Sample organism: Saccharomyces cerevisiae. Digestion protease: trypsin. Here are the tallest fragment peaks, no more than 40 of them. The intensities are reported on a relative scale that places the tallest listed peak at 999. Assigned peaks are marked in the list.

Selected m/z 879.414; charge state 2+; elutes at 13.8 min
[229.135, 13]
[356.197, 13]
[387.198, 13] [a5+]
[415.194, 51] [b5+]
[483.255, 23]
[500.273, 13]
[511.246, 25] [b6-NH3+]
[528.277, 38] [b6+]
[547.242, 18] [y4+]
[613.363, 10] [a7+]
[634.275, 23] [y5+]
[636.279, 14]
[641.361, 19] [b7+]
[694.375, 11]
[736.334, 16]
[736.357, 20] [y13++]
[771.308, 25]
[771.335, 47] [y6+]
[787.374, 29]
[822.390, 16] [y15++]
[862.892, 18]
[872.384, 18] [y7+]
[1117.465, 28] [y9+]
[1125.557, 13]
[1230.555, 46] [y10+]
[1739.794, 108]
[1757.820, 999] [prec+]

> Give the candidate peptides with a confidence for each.
NATGALLNMTHSEENR (0.99)

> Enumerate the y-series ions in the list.
y4, y5, y6, y7, y9, y10, y13 and y15.

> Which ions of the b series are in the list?
b5, b6 and b7.

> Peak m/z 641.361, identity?
The m/z 641.361 peak is b7+, meaning the first 7 residues (NATGALL), charge 1+.

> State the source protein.
Vacuolar protein 8 (VAC8, P39968), residues 186 to 201.